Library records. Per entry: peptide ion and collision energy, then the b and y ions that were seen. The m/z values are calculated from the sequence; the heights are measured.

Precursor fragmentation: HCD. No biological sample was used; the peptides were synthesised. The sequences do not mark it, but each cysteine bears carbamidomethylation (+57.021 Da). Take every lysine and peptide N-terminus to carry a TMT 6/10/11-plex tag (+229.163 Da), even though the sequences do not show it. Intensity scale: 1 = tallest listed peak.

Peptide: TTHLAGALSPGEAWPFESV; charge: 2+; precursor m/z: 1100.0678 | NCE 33
118.086  0.05 "y1"
334.161  0.08 "y3"
541.314  0.10 "b9++"
569.324  0.18 "b3"
578.282  1.00 "y5"
682.409  0.29 "b4"
682.872  0.38 "b12++"
718.391  0.62 "b13++"
753.446  0.31 "b5"
764.361  0.24 "y6"
810.467  0.09 "b6"
811.430  0.14 "b14++"
859.957  0.20 "b15++"
881.504  0.41 "b7"
994.588  0.56 "b8"
1081.620  0.76 "b9"
1118.515  0.11 "y10"
1364.737  0.20 "b12"
1435.774  0.31 "b13"
1621.854  0.28 "b14"

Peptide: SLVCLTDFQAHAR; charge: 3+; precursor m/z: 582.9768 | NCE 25
175.119  0.17 "y1"
192.111  0.06 "y3++"
227.630  0.04 "y4++"
246.156  0.15 "y2"
291.659  0.03 "y5++"
317.202  0.05 "b1"
365.193  0.21 "y6++"
383.215  0.22 "y3"
422.707  0.09 "y7++"
430.286  0.40 "b2"
454.252  0.50 "y4"
473.230  0.11 "y8++"
529.355  1.00 "b3"
529.773  0.03 "y9++"
582.311  0.41 "y5"

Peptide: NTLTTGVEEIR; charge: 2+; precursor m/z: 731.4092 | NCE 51
175.119  1.00 "y1"
288.203  0.56 "y2"
344.213  0.73 "b1"
445.261  0.77 "b2"
558.345  0.30 "b3"
659.393  0.23 "b4"
702.378  0.05 "y6"
760.440  0.09 "b5"
817.462  0.17 "b6"

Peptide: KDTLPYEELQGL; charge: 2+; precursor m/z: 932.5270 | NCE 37
132.102  0.16 "y1"
189.123  0.07 "y2"
317.182  0.07 "y3"
587.428  0.16 "b1"
588.855  0.44 "b6++"
653.376  0.94 "b7++"
702.455  0.45 "b2"
717.898  1.00 "b8++"
774.440  0.12 "b9++"
803.503  0.34 "b3"
838.469  0.03 "b10++"
916.587  0.48 "b4"
1013.640  0.02 "b5"
1176.703  0.05 "b6"
1305.745  0.07 "b7"
1434.788  0.06 "b8"

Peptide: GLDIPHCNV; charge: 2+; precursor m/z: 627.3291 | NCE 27
232.129  0.03 "y2"
392.160  0.39 "y3"
400.276  0.02 "b2"
431.753  0.41 "b6++"
511.768  0.91 "b7++"
515.303  0.69 "b3"
529.219  0.16 "y4"
568.790  0.78 "b8++"
626.271  0.68 "y5"
628.387  1.00 "b4"
725.440  0.11 "b5"
739.356  0.20 "y6"
854.383  0.01 "y7"
862.498  0.39 "b6"
1022.529  0.01 "b7"

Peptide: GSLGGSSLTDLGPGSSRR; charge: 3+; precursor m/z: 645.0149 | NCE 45
175.119  1.00 "y1"
209.630  0.02 "y3++"
281.656  0.02 "y5++"
287.192  0.21 "b1"
330.183  0.32 "y6++"
331.220  0.06 "y2"
358.694  0.42 "y7++"
374.224  0.63 "b2"
415.236  0.37 "y8++"
418.252  0.04 "y3"
487.308  0.53 "b3"
505.284  0.03 "y4"
544.329  0.54 "b4"
562.306  0.08 "y5"
601.351  0.80 "b5"
659.358  0.11 "y6"
688.383  0.81 "b6"
716.380  0.15 "y7"
775.415  0.91 "b7"
829.464  0.12 "y8"
888.499  0.13 "b8"
944.491  0.02 "y9"
989.547  0.05 "b9"
1045.538  0.02 "y10"
1104.573  0.33 "b10"

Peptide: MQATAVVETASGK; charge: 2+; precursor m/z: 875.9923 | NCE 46
361.211  1.00 "b1"
376.276  0.46 "y1"
433.297  0.24 "y2"
489.269  0.99 "b2"
520.329  0.22 "y3"
560.306  0.58 "b3"
591.366  0.13 "y4"
661.354  0.73 "b4"
692.414  0.11 "y5"
732.391  0.62 "b5"
821.457  0.07 "y6"
831.460  0.28 "b6"
920.525  0.06 "y7"
930.528  0.08 "b7"

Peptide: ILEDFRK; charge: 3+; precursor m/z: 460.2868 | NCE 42
266.692  0.03 "y2++"
340.226  1.00 "y3++"
343.254  0.34 "b1"
376.276  0.37 "y1"
397.740  0.03 "y4++"
456.338  0.19 "b2"
462.261  0.01 "y5++"
518.803  0.03 "y6++"
585.381  0.14 "b3"
679.445  0.01 "y3"
700.408  0.34 "b4"
847.476  0.01 "b5"

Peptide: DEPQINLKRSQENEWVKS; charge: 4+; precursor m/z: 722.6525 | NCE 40
106.050  0.02 "y1"
345.197  0.77 "b1"
463.308  0.84 "y2"
474.240  1.00 "b2"
518.312  0.06 "b9+++"
562.376  0.49 "y3"
571.292  0.12 "b3"
590.009  0.04 "b11+++"
633.023  0.09 "b12+++"
654.711  0.04 "y12+++"
671.037  0.11 "b13+++"
698.914  0.13 "b8++"
699.351  0.43 "b4"
714.051  0.29 "b14+++"
730.420  0.03 "y14+++"
746.391  0.03 "y10++"
748.456  0.31 "y4"
776.078  0.11 "b15+++"
805.457  0.15 "y16+++"
809.101  0.05 "b16+++"
812.435  0.11 "b5"
820.480  0.05 "b10++"
848.471  0.08 "y17+++"
877.498  0.09 "y5"
884.510  0.06 "b11++"
926.478  0.09 "b6"
991.541  0.09 "y6"
1006.052  0.07 "b13++"
1038.584  0.05 "y13++"
1039.562  0.07 "b7"
1070.574  0.13 "b14++"
1120.584  0.05 "y7"
1163.613  0.06 "b15++"
1213.147  0.04 "b16++"

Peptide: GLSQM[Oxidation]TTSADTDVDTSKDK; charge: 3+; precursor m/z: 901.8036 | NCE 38
287.192  0.16 "b1"
376.276  0.70 "y1"
400.276  0.21 "b2"
424.784  0.05 "y3++"
468.300  0.13 "y4++"
487.308  0.20 "b3"
491.303  0.13 "y2"
518.824  1.00 "y5++"
576.337  0.12 "y6++"
615.366  0.28 "b4"
625.871  0.56 "y7++"
683.385  0.07 "y8++"
733.909  0.32 "y9++"
762.402  0.05 "b5"
791.422  0.06 "y10++"
826.941  0.06 "y11++"
848.561  0.06 "y3"
863.449  0.04 "b6"
870.457  0.15 "y12++"
920.981  0.18 "y13++"
935.593  0.08 "y4"
964.497  0.03 "b7"
971.505  0.06 "y14++"
1036.640  0.10 "y5"
1151.667  0.11 "y6"
1164.568  0.03 "b18++"
1250.736  0.04 "y7"

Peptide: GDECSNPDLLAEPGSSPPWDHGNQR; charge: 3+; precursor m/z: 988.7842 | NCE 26
175.119  0.03 "y1"
402.219  0.04 "b2"
474.242  0.10 "y4"
531.261  0.03 "b3"
553.760  0.57 "y9++"
597.276  0.07 "y10++"
611.301  0.30 "y5"
640.792  0.03 "y11++"
691.292  0.04 "b4"
717.829  1.00 "y13++"
726.328  0.04 "y6"
778.324  0.06 "b5"
782.350  0.07 "y14++"
817.869  0.06 "y15++"
874.411  0.05 "y16++"
892.367  0.60 "b6"
1009.460  0.06 "y8"
1036.993  0.03 "y19++"
1104.447  0.30 "b8"
1106.513  0.30 "y9"
1193.545  0.06 "y10"
1217.531  0.20 "b9"
1280.577  0.04 "y11"
1330.615  0.09 "b10"
1337.598  0.04 "y12"
1401.652  0.09 "b11"
1434.651  0.38 "y13"
1530.694  0.22 "b12"
1563.693  0.04 "y14"
1634.731  0.03 "y15"